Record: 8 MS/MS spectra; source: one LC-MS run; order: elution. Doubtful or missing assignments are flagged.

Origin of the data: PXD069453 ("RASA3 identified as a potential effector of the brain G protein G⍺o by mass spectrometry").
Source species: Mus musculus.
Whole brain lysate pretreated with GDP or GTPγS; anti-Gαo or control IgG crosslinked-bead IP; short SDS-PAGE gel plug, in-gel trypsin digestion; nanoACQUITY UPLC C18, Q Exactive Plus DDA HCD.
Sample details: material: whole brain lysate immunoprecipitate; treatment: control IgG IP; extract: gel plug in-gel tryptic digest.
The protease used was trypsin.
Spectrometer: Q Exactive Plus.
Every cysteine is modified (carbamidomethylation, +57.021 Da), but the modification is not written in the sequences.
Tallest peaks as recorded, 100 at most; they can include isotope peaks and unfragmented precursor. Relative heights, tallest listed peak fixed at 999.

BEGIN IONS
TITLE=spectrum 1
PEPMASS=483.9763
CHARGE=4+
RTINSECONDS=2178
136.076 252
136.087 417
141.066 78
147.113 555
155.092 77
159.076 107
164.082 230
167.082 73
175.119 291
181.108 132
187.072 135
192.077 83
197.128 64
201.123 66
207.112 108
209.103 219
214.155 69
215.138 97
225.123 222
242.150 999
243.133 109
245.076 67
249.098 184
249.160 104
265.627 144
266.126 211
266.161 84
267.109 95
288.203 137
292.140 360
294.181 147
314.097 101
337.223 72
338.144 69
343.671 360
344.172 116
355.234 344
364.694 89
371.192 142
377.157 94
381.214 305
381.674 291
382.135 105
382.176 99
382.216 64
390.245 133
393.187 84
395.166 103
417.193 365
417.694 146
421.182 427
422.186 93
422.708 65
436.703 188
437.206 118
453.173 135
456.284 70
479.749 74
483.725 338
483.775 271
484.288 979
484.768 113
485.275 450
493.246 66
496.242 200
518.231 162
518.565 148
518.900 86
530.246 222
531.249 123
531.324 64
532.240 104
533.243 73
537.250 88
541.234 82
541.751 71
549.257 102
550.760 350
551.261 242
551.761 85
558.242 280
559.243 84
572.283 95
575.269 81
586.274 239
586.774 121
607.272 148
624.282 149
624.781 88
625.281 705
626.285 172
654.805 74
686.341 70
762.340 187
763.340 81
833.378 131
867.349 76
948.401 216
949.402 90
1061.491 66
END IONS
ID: (+26)-HQEHKGEIDAHEDSFK
Reliability: 0.60
Labelled peaks: y5 = 625.281, y1 = 147.113, b3 = 421.182, a1 = 136.087, y7++ = 417.193, b5++ = 343.671, b2 = 292.140, b9++ = 550.760, y3 = 381.214, y6++ = 381.674, b4 = 558.242, b9++ M+1 = 551.261, b10++ = 586.274, b1 = 164.082, a4 = 530.246, int(EI-H2O) = 225.123, int(AH) = 209.103, y8 = 948.401, y4 = 496.242, b7++ = 436.703, y6 = 762.340, int(EH-H2O) = 249.098, y5 M+1 = 626.285, b13+++ = 518.231, y11++ = 624.282, b13+++ M+1 = 518.565, y5-H2O = 607.272, y2 = 294.181, y7++ M+1 = 417.694, int(DAHE) = 453.173, int(GE) = 187.072, int(AH-CO) = 181.108, y7 = 833.378, a4 M+1 = 531.249, b10++ M+1 = 586.774, b7++ M+1 = 437.206, b5++ M+1 = 344.172, int(EI) = 243.133, int(GE-CO) = 159.076, int(HED) = 382.135, int(QEH) = 395.166, y6++ M+1 = 382.176, int(EI-CO) = 215.138, int(EH) = 267.109, int(QEH-H2O) = 377.157, b3 M+1 = 422.186, y8 M+1 = 949.402, y11++ M+1 = 624.781, b13+++ M+2 = 518.900, b9++ M+2 = 551.761, a3 = 393.187, b4 M+1 = 559.243, int(HK) = 266.161, y6 M+1 = 763.340, b11++ = 654.805, b9-H2O++ = 541.751, b5 = 686.341, int(AHE) = 338.144, int(ED) = 245.076, b8++ = 493.246, y9 = 1061.491

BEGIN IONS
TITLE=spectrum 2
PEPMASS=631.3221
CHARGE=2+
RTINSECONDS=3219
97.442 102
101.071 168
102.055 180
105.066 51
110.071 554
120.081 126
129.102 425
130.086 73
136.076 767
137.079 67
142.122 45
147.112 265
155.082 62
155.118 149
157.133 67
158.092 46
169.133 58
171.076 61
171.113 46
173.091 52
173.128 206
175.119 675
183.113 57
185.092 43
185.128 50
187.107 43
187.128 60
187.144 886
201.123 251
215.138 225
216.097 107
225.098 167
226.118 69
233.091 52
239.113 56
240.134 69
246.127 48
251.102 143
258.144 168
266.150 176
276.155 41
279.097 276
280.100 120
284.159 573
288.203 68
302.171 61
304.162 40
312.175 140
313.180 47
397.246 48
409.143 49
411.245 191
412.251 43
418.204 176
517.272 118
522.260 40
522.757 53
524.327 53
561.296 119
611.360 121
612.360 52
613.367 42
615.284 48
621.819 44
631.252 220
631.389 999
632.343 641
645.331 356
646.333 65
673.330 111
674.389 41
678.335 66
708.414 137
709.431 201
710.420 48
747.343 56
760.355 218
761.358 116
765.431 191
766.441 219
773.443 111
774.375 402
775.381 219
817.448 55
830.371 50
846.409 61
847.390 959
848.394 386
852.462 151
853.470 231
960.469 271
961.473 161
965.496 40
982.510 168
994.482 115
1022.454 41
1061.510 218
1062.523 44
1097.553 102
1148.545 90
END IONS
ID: LSTLSDQVNQ(deam)R
Reliability: 0.98
Monoisotopic mass: 1260.6310 Da | Intensity explained: 30%
Labelled peaks: y7 = 847.390, y1 = 175.119, b3-H2O = 284.159, y7 M+1 = 848.394, y5 = 645.331, y8 = 960.469, b2 = 201.123, y6 = 760.355, a2 = 173.128, y3 = 418.204, imm. Q = 101.071, y8 M+1 = 961.473, y4 = 517.272, y6 M+1 = 761.358, y10 = 1148.545, y5 M+1 = 646.333, b3 = 302.171, b2-H2O = 183.113, y7-NH3 = 830.371, b4-H2O = 397.246, y1-NH3 = 158.092, y2 = 304.162, y9-H2O++ = 522.260

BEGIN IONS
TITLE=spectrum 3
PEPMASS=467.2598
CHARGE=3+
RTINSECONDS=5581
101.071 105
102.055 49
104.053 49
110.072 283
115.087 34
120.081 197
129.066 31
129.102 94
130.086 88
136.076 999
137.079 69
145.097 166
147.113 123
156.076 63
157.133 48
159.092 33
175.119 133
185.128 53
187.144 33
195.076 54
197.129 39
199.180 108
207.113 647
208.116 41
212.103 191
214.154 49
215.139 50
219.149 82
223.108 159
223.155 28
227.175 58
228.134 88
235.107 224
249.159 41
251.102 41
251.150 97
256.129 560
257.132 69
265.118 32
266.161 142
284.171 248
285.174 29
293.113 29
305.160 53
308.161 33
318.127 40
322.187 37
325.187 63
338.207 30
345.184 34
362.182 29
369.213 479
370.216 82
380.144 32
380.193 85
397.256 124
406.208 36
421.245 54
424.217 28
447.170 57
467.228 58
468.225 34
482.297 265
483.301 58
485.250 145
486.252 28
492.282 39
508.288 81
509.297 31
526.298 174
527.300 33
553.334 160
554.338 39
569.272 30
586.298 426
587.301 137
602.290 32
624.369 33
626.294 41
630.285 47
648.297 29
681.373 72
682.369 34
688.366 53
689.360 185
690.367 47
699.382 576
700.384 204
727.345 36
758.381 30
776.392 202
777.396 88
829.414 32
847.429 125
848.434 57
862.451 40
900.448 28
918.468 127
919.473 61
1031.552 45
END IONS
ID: (+26)-TQILAASYELHK
Reliability: 0.90
Monoisotopic mass: 1398.7507 Da | Intensity explained: 59%
Labelled peaks: imm. Y = 136.076, b2 = 256.129, b3 = 369.213, imm. H = 110.072, b4 = 482.297, y2 = 284.171, precursor++ = 700.384, y6 = 776.392, y5 = 689.360, y4 = 526.298, b5 = 553.334, int(SY-CO) = 223.108, y2-H2O = 266.161, y8 = 918.468, y7 = 847.429, y3 = 397.256, y1 = 147.113, int(IL-CO) = 199.180, imm. Q = 101.071, int(LH) = 251.150, y1-H2O = 129.102, y6 M+1 = 777.396, y1-NH3 = 130.086, a2 = 228.134, int(ELH) = 380.193, b3 M+1 = 370.216, y4-H2O = 508.288, imm. Y M+1 = 137.079, b2 M+1 = 257.132, y8 M+1 = 919.473, b4 M+1 = 483.301, int(IL) = 227.175, y7 M+1 = 848.434, int(LA) = 185.128, imm. E = 102.055, int(LA-CO) = 157.133, y5 M+1 = 690.367, y9 = 1031.552, int(SY) = 251.102, b5 M+1 = 554.338, y5++ = 345.184, y4 M+1 = 527.300, b6 = 624.369, y7-H2O = 829.414, int(SYE) = 380.144, int(YE-CO) = 265.118, y6-H2O = 758.381, int(YE) = 293.113, y2 M+1 = 285.174, int(ELH-H2O) = 362.182, y7++ = 424.217, int(LH-CO) = 223.155

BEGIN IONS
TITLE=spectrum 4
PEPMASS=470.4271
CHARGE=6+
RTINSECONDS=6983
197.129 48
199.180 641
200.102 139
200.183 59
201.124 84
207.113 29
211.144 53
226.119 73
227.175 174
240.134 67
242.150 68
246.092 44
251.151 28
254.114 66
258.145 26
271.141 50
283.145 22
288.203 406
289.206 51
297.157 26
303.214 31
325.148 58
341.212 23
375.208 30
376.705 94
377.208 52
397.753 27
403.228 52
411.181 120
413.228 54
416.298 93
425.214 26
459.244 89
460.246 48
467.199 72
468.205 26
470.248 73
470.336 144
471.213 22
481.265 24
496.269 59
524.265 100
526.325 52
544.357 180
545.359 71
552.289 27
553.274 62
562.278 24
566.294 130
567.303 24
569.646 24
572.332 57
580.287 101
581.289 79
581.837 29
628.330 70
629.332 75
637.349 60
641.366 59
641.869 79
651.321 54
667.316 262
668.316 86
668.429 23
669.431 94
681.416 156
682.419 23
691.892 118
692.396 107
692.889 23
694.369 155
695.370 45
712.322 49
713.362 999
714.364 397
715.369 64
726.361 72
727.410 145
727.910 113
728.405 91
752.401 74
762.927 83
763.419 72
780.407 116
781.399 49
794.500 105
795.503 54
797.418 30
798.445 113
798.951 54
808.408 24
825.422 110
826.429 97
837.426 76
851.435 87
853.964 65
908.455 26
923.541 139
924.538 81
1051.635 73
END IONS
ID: GISLSHQNLAAQAAATTEKELHQLKR selected as M+2
Reliability: 0.98
Monoisotopic mass: 2814.5100 Da | Intensity explained: 27%
Labelled peaks: y4 = 544.357, y5 = 681.416, y12++ = 727.410, y7 = 923.541, y11++ = 691.892, y12++ M+1 = 727.910, y14++ = 798.445, y11++ M+1 = 692.396, y6 = 794.500, y3 = 416.298, y12++ M+2 = 728.405, y13++ = 762.927, y7 M+1 = 924.538, y10++ M+1 = 641.869, b8 = 837.426, y8 = 1051.635, int(SHQN) = 467.199, y4 M+1 = 545.359, b3-H2O = 240.134, y15-NH3++ = 853.964, y10++ = 641.366, y6 M+1 = 795.503, y14++ M+1 = 798.951, y8++ = 526.325, int(AAQ) = 271.141, y2 = 303.214, y9-H2O++ = 581.837, y6++ = 397.753, b3 = 258.145, int(SLSH) = 425.214, int(SHQN) M+1 = 468.205, y5++ = 341.212, y5 M+1 = 682.419

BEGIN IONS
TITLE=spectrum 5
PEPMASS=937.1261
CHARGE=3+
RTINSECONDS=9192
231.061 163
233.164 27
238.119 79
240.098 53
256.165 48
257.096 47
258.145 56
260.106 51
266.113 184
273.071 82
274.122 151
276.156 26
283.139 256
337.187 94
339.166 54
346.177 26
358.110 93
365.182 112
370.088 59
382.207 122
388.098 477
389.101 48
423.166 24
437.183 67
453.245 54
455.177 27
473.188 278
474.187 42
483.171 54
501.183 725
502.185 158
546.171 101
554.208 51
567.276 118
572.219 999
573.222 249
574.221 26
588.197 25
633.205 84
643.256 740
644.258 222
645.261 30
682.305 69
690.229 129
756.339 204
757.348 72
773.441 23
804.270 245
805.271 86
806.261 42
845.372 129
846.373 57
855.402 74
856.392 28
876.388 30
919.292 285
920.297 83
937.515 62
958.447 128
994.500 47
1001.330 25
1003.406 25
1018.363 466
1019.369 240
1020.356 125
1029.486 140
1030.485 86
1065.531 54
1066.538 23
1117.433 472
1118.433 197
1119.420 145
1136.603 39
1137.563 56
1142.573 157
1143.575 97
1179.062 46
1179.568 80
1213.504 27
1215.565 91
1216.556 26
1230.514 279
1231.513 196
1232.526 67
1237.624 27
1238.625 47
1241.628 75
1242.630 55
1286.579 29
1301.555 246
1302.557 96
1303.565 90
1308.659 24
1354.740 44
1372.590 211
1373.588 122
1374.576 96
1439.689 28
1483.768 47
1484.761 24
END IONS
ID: (+26)-QQVAPMDDETGKELVLALYDYQEK
Reliability: 0.90
Monoisotopic mass: 2808.3528 Da | Intensity explained: 17%
Labelled peaks: b2 = 283.139, b2-NH3 = 266.113, y9 = 1142.573, y8 = 1029.486, y6 = 845.372, y7 = 958.447, b3 = 382.207, y4 = 567.276, b3-NH3 = 365.182, y9 M+1 = 1143.575, y8 M+1 = 1030.485, y20++ M+1 = 1179.568, y10 = 1241.628, y5 = 682.305, y6 M+1 = 846.373, y2-H2O = 258.145, y10 M+1 = 1242.630, b4 = 453.245, y12 = 1483.768, y20++ = 1179.062, y11 = 1354.740, y2 = 276.156, y12 M+1 = 1484.761

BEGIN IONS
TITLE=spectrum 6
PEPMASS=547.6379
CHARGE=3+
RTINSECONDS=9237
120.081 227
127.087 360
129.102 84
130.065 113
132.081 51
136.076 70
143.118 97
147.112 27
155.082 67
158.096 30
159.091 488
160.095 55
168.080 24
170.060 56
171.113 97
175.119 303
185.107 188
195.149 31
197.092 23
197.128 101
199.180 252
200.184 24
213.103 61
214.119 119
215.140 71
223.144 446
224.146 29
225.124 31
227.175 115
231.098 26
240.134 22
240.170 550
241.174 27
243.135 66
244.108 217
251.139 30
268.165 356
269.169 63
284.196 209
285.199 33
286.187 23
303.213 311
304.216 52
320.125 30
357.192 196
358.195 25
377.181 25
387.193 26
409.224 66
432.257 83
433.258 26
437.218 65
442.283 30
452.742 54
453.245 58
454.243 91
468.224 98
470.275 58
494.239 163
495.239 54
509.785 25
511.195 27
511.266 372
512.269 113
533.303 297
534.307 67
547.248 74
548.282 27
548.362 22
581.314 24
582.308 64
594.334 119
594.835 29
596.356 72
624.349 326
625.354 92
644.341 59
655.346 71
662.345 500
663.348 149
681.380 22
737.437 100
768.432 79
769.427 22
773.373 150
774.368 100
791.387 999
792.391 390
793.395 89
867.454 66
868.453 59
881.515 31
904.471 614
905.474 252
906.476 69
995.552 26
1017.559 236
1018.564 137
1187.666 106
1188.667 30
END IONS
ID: (+26)-QLWGLLIEETEKR
Reliability: 0.90
Monoisotopic mass: 1639.8934 Da | Intensity explained: 79%
Labelled peaks: y6 = 791.387, y7 = 904.471, a2 = 240.170, y5 = 662.345, imm. W = 159.091, y6 M+1 = 792.391, b4 = 511.266, a1 = 127.087, b2 = 268.165, b5 = 624.349, y2 = 303.213, y1 = 175.119, y4 = 533.303, y7 M+1 = 905.474, int(LL-CO) = 199.180, y8 = 1017.559, int(WG) = 244.108, int(GLL) = 284.196, int(LWG) = 357.192, b4-NH3 = 494.239, y6-H2O = 773.373, y5 M+1 = 663.348, y8 M+1 = 1018.564, y10++ = 594.334, int(LL) = 227.175, b4 M+1 = 512.269, y10 = 1187.666, b6 = 737.437, int(GL-CO) = 143.118, int(GL) = 171.113, b5 M+1 = 625.354, b3 = 454.243, y6 M+2 = 793.395, y3 = 432.257, a5 = 596.356, int(IE-CO) = 215.140, y7 M+2 = 906.476, b1 = 155.082, y4 M+1 = 534.307, int(IE) = 243.135, b3-NH3 = 437.218, b2 M+1 = 269.169, y5-H2O = 644.341, int(LWGL) = 470.275, y7++ M+1 = 453.245, imm. W M+1 = 160.095, b4-NH3 M+1 = 495.239, y7++ = 452.742, y2 M+1 = 304.216, int(GLL) M+1 = 285.199, int(IE-H2O) = 225.124, b2-NH3 = 251.139, y10 M+1 = 1188.667, y10++ M+1 = 594.835, a2 M+1 = 241.174, y6-H2O++ = 387.193, int(ET) = 231.098, y3 M+1 = 433.258, int(LWG) M+1 = 358.195, int(LL-CO) M+1 = 200.184, y2-NH3 = 286.187

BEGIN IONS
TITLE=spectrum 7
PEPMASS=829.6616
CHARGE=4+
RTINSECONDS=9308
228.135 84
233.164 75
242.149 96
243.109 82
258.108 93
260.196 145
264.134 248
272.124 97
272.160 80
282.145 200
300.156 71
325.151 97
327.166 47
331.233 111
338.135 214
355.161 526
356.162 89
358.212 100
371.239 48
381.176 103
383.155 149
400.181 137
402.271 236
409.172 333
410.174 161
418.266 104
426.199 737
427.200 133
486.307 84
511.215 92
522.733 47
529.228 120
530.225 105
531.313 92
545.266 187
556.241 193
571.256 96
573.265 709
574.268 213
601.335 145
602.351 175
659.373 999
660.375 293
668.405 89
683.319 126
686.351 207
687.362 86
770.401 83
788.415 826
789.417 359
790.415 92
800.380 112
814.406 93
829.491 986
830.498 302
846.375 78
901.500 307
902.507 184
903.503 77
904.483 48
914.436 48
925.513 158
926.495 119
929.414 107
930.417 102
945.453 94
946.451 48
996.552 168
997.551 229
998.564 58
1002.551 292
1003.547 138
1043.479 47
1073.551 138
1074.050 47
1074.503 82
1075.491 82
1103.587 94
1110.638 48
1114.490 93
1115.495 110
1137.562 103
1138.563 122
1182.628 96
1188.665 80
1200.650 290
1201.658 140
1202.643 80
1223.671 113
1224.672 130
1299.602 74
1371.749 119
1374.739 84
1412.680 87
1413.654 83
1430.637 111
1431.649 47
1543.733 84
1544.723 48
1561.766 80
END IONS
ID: (+26)-QAEAFLNNQEYVLAHTEMPTTLEGAEAAIK
Reliability: 0.90
Monoisotopic mass: 3314.6129 Da | Intensity explained: 57%
Labelled peaks: y7 = 659.373, y8 = 788.415, b4 = 426.199, b5 = 573.265, b3 = 355.161, y8 M+1 = 789.417, b4-NH3 = 409.172, y9 = 901.500, y7 M+1 = 660.375, y10 = 1002.551, y12 = 1200.650, y4 = 402.271, b3-NH3 = 338.135, b5 M+1 = 574.268, b6 = 686.351, int(PTT-H2O) = 282.145, b5-NH3 = 556.241, y9 M+1 = 902.507, y6 = 602.351, b4-NH3 M+1 = 410.174, y2 = 260.196, y12 M+1 = 1201.658, y10 M+1 = 1003.547, b4 M+1 = 427.200, y3 = 331.233, y21++ = 1137.562, int(AEA) = 272.124, y12-H2O = 1182.628, y11 = 1103.587, int(QE) = 258.108, y5 = 531.313, y8 M+2 = 790.415, b3 M+1 = 356.162, int(LN) = 228.135, y8-H2O = 770.401, int(NQ) = 243.109, y15 = 1561.766, y9 M+2 = 903.503, int(PTT) = 300.156, b8 = 914.436, a3 = 327.166

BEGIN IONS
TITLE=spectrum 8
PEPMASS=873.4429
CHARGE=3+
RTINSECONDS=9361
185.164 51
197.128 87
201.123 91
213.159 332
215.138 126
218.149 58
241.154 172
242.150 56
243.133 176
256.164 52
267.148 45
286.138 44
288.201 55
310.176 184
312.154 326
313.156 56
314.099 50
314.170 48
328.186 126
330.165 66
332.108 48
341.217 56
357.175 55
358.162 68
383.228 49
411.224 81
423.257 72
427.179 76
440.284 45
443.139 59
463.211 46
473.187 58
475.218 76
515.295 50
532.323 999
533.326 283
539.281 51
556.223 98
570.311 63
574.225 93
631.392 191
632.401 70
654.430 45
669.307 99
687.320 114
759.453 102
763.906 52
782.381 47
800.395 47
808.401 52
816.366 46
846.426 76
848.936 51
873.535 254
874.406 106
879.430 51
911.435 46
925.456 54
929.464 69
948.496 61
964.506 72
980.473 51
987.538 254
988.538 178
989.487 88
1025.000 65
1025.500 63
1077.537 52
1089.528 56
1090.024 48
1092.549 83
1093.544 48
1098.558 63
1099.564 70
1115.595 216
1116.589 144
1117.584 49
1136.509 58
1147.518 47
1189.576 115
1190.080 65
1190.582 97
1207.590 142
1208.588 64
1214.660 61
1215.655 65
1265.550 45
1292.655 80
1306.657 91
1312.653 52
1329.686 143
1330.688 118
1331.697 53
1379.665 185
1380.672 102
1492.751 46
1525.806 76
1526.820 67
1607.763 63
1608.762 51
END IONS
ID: (ac)-VVSLEAELQDISSQESKDEASLAK
Reliability: 0.80
Labelled peaks: a2 = 213.159, int(SLE-H2O) = 312.154, y13 = 1379.665, b3-H2O = 310.176, b2 = 241.154, b3 = 328.186, y22++ = 1189.576, y13 M+1 = 1380.672, y22++ M+2 = 1190.582, y2-NH3 = 201.123, y18++ = 989.487, b4-H2O = 423.257, int(SLE) = 330.165, y19++ = 1025.000, y22++ M+1 = 1190.080, b5 = 570.311, y15 = 1607.763, y19++ M+1 = 1025.500, y9 = 948.496, y2 = 218.149, int(SLE-H2O) M+1 = 313.156, y20++ = 1089.528, int(LQD) = 357.175, y10 = 1077.537, y18-H2O++ = 980.473, y10++ = 539.281, y15 M+1 = 1608.762, y20++ M+1 = 1090.024, int(LEA) = 314.170, y14 = 1492.751
Likely interfering peptide: LEDDTILEYPVDVQNNQVPFLR, charge 3, m/z 873.11; its peaks: b2 = 243.133, y2 = 288.201, b3 = 358.162, b4 = 473.187, y4 = 532.323, y5 = 631.392, b6 = 687.320, y6 = 759.453, y8 = 987.538, y9 = 1115.595, y10 = 1214.660, y11 = 1329.686, y13 = 1525.806